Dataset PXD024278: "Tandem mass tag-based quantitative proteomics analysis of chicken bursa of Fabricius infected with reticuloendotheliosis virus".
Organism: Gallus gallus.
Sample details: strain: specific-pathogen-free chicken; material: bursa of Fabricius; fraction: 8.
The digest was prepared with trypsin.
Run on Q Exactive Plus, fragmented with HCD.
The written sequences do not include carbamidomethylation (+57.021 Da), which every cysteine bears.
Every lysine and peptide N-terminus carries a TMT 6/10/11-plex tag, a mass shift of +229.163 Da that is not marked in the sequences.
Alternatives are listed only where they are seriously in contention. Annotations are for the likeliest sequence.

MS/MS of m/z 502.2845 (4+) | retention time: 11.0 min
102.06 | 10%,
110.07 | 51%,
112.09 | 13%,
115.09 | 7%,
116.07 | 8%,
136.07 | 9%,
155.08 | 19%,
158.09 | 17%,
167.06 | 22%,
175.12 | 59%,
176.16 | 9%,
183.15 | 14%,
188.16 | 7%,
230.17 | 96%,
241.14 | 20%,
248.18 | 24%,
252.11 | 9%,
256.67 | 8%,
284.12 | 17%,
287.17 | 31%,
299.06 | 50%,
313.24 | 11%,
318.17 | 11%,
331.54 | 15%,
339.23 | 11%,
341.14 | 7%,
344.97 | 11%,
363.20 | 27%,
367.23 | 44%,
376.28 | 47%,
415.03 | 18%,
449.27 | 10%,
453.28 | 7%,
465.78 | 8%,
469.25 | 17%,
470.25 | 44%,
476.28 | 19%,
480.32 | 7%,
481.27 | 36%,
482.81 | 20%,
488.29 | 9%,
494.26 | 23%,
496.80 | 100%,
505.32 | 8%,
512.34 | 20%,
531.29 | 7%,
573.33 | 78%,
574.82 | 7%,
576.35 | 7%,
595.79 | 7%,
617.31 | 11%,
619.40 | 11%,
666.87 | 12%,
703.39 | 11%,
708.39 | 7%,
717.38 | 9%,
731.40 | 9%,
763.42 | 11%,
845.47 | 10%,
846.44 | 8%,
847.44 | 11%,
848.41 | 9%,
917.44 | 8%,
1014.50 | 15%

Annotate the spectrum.
imm. E = 102.06; imm. H = 110.07; imm. R-NH3 = 112.09; internal-PG = 155.08; y1-NH3 = 158.09; y1 = 175.12; tag ion = 230.17; b2²⁺ = 241.14; internal-PGE = 284.12; y5²⁺ = 287.17; b4²⁺ = 318.17; b5³⁺ = 331.54; a1 = 339.23; internal-PGEG = 341.14; y3 = 363.20; b1 = 367.23; a2 = 453.28; y4 = 476.28; b2 = 481.27; b5-NH3²⁺ = 488.29; b5²⁺ = 496.80; internal-PGK = 512.34; y5 = 573.33; b9²⁺ = 666.87; b10-H2O²⁺ = 708.39; y7 = 731.40

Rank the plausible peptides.
- HNPGKPGEGTPLTSR - 99%

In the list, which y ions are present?
y1, y3, y4, y5 and y7.

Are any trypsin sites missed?
No missed cleavages.

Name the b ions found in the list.
b1, b2, b4, b5 and b9.